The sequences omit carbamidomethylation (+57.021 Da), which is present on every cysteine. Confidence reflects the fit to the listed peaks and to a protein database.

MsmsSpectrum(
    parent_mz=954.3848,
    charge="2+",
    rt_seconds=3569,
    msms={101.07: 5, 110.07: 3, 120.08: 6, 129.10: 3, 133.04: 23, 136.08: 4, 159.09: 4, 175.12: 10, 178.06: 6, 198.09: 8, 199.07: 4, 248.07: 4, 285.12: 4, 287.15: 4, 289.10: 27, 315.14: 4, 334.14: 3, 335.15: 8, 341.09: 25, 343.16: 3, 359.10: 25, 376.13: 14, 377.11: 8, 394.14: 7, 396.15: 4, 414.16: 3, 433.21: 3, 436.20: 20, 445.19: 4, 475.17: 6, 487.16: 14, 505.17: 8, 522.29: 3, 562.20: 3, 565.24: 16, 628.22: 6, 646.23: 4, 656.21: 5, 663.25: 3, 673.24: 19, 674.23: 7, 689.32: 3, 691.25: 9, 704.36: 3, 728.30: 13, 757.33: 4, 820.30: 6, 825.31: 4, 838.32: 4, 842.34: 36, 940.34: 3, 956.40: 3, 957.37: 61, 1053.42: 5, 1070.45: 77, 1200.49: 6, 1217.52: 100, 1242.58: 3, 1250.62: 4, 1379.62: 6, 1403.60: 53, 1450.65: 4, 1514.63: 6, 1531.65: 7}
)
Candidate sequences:
  ESCQWFLDNYETCR (confidence 99%)
Mods: only the fixed ones | Elemental formula: C81H114N22O28S2 | Precursor error: -3.3 ppm | Explained intensity: 84% | Bonds covered: 11 of 13 | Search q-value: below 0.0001 | Measured neutral mass: 1906.755 Da | Order not shown by the fragments: E1-C3
Fragment matches: y(1) (175.12), y(2) (335.15), y(3) (436.20), y(4) (565.24), y(5) (728.30), y(6) (842.34), y(7) (957.37), y(8) (1070.45), y(9) (1217.52), y(10) (1403.60), y(11) (1531.65), b(3) (377.11), b(4) (505.17), b(5) (691.25), b(6) (838.32), y(6)-NH3 (825.31), y(7)-NH3 (940.34), y(8)-NH3 (1053.42), y(9)-NH3 (1200.49), y(11)-NH3 (1514.63), y(11)-H2O(2+) (757.33), b(2)-H2O (199.07), b(3)-H2O (359.10), b(4)-H2O (487.16), b(5)-H2O (673.24), b(6)-H2O (820.30), a(5) (663.25), int SC (248.07), int QW-CO (287.15), int CQ (289.10), int QW (315.14), int LDN (343.16), int SCQ (376.13), int CQW (475.17), int SCQW (562.20), Q immonium (101.07), F immonium (120.08), C(cam) immonium (133.04), Y immonium (136.08), W immonium (159.09)

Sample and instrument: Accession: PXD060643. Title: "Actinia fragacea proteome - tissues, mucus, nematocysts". Source organism: Actinia fragacea. Conditions of this sample: material: nematocysts; extract: SDT buffer protein extract, trypsin digest. The enzyme used for digestion was trypsin. Data acquired on Q Exactive HF.